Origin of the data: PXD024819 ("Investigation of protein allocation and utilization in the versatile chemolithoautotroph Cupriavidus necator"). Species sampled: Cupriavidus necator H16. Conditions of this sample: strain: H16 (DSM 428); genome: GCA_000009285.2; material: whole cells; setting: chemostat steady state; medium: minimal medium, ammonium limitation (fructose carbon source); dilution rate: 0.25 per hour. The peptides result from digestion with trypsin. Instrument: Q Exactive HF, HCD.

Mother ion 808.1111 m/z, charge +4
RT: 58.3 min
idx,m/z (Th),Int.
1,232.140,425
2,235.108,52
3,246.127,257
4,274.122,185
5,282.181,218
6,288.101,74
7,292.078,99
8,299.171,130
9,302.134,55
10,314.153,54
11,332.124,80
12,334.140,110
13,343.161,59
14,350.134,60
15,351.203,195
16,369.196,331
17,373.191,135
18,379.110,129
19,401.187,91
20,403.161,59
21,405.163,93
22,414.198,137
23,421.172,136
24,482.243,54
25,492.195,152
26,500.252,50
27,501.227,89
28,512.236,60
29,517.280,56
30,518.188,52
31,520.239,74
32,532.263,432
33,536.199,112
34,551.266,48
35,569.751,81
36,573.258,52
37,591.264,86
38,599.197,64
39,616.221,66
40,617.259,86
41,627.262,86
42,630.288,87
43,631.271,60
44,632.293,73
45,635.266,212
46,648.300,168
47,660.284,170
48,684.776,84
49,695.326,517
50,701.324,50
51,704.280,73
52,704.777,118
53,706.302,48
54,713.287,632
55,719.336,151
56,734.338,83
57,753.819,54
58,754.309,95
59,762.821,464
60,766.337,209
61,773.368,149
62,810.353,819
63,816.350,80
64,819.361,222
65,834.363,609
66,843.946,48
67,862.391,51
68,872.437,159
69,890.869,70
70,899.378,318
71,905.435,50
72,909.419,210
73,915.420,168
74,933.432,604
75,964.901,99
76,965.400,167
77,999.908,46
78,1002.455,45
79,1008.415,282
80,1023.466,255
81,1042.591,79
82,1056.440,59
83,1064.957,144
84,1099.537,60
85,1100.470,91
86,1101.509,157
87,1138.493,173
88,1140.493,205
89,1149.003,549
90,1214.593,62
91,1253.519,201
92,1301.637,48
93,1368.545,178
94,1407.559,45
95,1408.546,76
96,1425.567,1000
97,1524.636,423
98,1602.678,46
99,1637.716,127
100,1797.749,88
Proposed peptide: AQVDSFADVPALSMC[Carbamidomethyl]LVGDDDNVDYYHGR, probability 0.99
Modifications: carbamidomethylation on C15
Elemental formula: C138H205N37O49S2
Calculated monoisotopic mass: 3228.4128 Da
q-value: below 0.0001
From protein: NAD-reducing hydrogenase HoxS subunit beta (hoxH, P22320)
Taxon: Cupriavidus necator
Measured neutral mass: 3228.415 Da
Order taken from the database: A1-V3, G28-R29
Marked peaks:
- y2, 232.14
- int(SF), 235.11
- int(C[Carbamidomethyl]L-CO), 246.13
- int(C[Carbamidomethyl]L), 274.12
- int(PAL), 282.18
- int(MC[Carbamidomethyl]), 292.08
- b3, 299.17
- int(VDS), 302.13
- int(DSF-H2O), 332.12
- int(FAD), 334.14
- int(QVD), 343.16
- int(DSF), 350.13
- y3, 369.20
- int(C[Carbamidomethyl]LV), 373.19
- int(SMC[Carbamidomethyl]), 379.11
- int(MC[Carbamidomethyl]L), 405.16
- b4, 414.20
- int(DSFA), 421.17
- int(LSMC[Carbamidomethyl]), 492.20
- int(PALSM), 500.25
- b5, 501.23
- y8++, 512.24
- y4, 532.26
- y9++, 569.75
- y10++, 627.26
- b6-H2O, 630.29
- b6-NH3, 631.27
- b6, 648.30
- int(PALSMC[Carbamidomethyl]), 660.28
- y11++, 684.78
- y5, 695.33
- b7-H2O, 701.32
- y12-H2O++, 704.28
- y12-NH3++, 704.78
- y12++, 713.29
- b7, 719.34
- y13-H2O++, 753.82
- y13-NH3++, 754.31
- y13++, 762.82
- y20+++, 766.34
- y6, 810.35
- b8-H2O, 816.35
- y14++, 819.36
- b8, 834.36
- y15-NH3++, 890.87
- y15++, 899.38
- a9, 905.44
- y7, 909.42
- b9-H2O, 915.42
- b9, 933.43
- y16++, 964.90
- y16++ isotope, 965.40
- y17-NH3++, 999.91
- y17++, 1008.42
- y8, 1023.47
- y18-NH3++, 1056.44
- y18++, 1064.96
- y19++, 1100.47
- y9, 1138.49
- y20-NH3++, 1140.49
- y20++, 1149.00
- y10, 1253.52
- b13, 1301.64
- y11, 1368.55
- y12-H2O, 1407.56
- y12-NH3, 1408.55
- y12, 1425.57
- y13, 1524.64
- y14, 1637.72
- y15, 1797.75